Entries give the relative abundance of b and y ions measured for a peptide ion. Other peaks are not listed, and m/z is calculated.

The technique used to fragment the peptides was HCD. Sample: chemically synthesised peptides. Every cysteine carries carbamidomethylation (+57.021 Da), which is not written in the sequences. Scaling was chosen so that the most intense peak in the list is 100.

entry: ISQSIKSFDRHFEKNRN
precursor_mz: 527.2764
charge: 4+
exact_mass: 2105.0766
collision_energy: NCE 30
ions:
  133.061: 12  # y(1)
  201.123: 4  # b(2)
  404.209: 1  # y(6)^2+
  472.738: 2  # y(7)^2+
  531.300: 2  # y(4)
  564.297: 2  # y(13)^3+
  593.308: 13  # y(14)^3+
  635.994: 14  # y(15)^3+
  660.342: 6  # y(5)
  665.005: 100  # y(16)^3+
  681.837: 3  # y(10)^2+
  725.353: 8  # y(11)^2+
  744.425: 3  # b(7)
  789.400: 6  # y(12)^2+
  845.942: 2  # y(13)^2+
  889.458: 5  # y(14)^2+

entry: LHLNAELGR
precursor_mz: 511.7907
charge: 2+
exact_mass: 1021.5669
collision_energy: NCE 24
ions:
  175.119: 1  # y(1)
  232.140: 3  # y(2)
  251.150: 100  # b(2)
  345.224: 6  # y(3)
  364.234: 29  # b(3)
  386.719: 1  # y(7)^2+
  455.249: 93  # y(8)^2+
  474.267: 5  # y(4)
  478.277: 4  # b(4)
  545.304: 8  # y(5)
  549.314: 3  # b(5)
  659.347: 34  # y(6)
  678.357: 3  # b(6)
  772.431: 86  # y(7)
  791.441: 1  # b(7)
  848.462: 1  # b(8)
  909.490: 1  # y(8)

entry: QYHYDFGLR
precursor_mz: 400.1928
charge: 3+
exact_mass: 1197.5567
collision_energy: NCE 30
ions:
  144.605: 1  # y(2)^2+
  175.119: 50  # y(1)
  246.650: 3  # y(4)^2+
  288.203: 33  # y(2)
  345.224: 100  # y(3)
  429.188: 4  # b(3)
  454.225: 14  # y(7)^2+
  492.293: 58  # y(4)
  535.756: 1  # y(8)^2+
  607.320: 29  # y(5)
  707.278: 1  # b(5)
  770.383: 28  # y(6)

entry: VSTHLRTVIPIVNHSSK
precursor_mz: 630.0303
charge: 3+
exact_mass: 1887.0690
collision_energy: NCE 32
ions:
  147.113: 27  # y(1)
  187.108: 8  # b(2)
  234.145: 10  # y(2)
  321.177: 7  # y(3)
  347.703: 4  # b(6)^2+
  398.227: 36  # b(7)^2+
  425.214: 3  # b(4)
  441.246: 55  # y(8)^2+
  447.761: 66  # b(8)^2+
  458.236: 13  # y(4)
  497.788: 4  # y(9)^2+
  504.303: 34  # b(9)^2+
  538.298: 18  # b(5)
  552.830: 9  # b(10)^2+
  572.279: 15  # y(5)
  671.347: 38  # y(6)
  675.896: 3  # y(12)^2+
  732.438: 7  # y(13)^2+
  784.431: 14  # y(7)
  795.447: 12  # b(7)
  800.968: 6  # y(14)^2+
  851.492: 10  # y(15)^2+
  881.484: 100  # y(8)
  894.516: 31  # b(8)
  895.008: 11  # y(16)^2+
  994.568: 5  # y(9)
  1007.600: 30  # b(9)

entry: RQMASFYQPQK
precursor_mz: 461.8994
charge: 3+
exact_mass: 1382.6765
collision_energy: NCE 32
ions:
  147.113: 12  # y(1)
  208.607: 1  # b(3)^2+
  244.126: 5  # b(4)^2+
  275.171: 10  # y(2)
  285.167: 35  # b(2)
  287.642: 4  # b(5)^2+
  332.177: 1  # y(5)^2+
  372.224: 100  # y(3)
  405.711: 1  # y(6)^2+
  416.207: 31  # b(3)
  487.245: 26  # b(4)
  500.283: 7  # y(4)
  574.277: 45  # b(5)
  663.346: 26  # y(5)
  721.345: 38  # b(6)
  810.414: 7  # y(6)
  884.408: 8  # b(7)
  897.446: 7  # y(7)
  968.484: 1  # y(8)
  1012.467: 2  # b(8)